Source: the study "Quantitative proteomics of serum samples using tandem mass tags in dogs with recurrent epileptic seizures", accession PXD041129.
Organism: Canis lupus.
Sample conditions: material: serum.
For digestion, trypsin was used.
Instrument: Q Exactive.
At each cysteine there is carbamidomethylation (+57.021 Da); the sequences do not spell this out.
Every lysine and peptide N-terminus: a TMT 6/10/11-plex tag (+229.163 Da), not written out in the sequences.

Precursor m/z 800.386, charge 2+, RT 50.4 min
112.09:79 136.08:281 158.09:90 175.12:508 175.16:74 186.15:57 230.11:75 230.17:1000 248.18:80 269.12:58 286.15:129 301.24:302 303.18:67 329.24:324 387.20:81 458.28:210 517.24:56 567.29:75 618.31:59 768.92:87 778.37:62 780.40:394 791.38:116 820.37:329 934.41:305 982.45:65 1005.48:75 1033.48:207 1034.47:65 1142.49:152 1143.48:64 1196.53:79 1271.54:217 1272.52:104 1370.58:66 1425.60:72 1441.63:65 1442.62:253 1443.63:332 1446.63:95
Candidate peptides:
* VECSDNVYTQR | very high
Formula: C63[13C]4H107N18[15N]O24S; Calculated monoisotopic mass: 1598.7562 Da; Cleavages seen: 8 of 10; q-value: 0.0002; Protein's organism: Canis lupus; Measured neutral mass: 1598.757 Da
Annotation: 112.09 -> immonium R-NH3, 136.08 -> immonium Y, 158.09 -> y1-NH3, 175.12 -> y1, 230.11 -> int TQ, 230.17 -> tag ion, 286.15 -> y2-NH3, 301.24 -> a1, 303.18 -> y2, 329.24 -> b1, 387.20 -> y3-NH3, 458.28 -> b2, 567.29 -> y4, 618.31 -> b3, 780.40 -> y6, 791.38 -> precursor-H2O(2+), 820.37 -> b5, 934.41 -> b6, 982.45 -> y8, 1005.48 -> a7, 1033.48 -> b7, 1142.49 -> y9, 1271.54 -> y10